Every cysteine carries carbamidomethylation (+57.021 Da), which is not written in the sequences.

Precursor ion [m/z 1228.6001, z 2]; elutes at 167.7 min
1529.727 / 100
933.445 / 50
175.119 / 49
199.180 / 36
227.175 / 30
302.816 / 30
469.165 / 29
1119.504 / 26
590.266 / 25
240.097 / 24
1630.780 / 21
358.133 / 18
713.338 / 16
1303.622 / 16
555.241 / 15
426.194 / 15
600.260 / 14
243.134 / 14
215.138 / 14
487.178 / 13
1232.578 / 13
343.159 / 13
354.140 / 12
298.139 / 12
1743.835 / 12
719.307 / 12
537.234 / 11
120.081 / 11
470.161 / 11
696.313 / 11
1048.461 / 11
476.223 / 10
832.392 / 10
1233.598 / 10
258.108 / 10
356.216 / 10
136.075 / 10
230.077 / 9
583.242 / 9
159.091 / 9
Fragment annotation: y1 175.12, y3 476.22, y4 590.27, y5 719.31, y6 832.39, y7 933.45, y8 1048.46, y9 1119.50, y10 1232.58, y11 1303.62, y13 1529.73, y14 1630.78, y15 1743.84, b2 227.18, b3 356.22, b6 713.34, b6-17 696.31, a2 199.18, internal-LT 215.14, internal-ND 230.08, internal-EQ-18 240.10, internal-IE 243.13, internal-EQ 258.11, internal-PEA 298.14, internal-NDL 343.16, internal-QND 358.13, internal-EQND 487.18, imm(W) 159.09
Candidate sequences:
1. IIEQNDLTPEAIADTLENWDR: 99%
Modified residues: none
Molecular formula: C106H166N28O39
Error: -0.4 ppm
Matched intensity: 77%
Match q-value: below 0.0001
Species: Proteus mirabilis
Neutral mass: 2455.186 Da
Order not fixed by the main ion series: Q4-D6, P9-E10, W19-D20

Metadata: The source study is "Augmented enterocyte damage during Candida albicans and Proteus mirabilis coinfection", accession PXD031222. Species in the dataset: Candida albicans and Proteus mirabilis HI4320. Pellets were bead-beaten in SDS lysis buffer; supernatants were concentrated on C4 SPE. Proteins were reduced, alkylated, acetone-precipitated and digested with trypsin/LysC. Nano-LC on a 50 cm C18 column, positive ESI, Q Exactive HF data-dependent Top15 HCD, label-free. Recorded for this sample: strain: HI4320; medium: KBM cell culture medium; treatment: none (unconditioned medium); time: 5 h. Peptides were generated by digestion with trypsin. Instrument of acquisition: Q Exactive HF.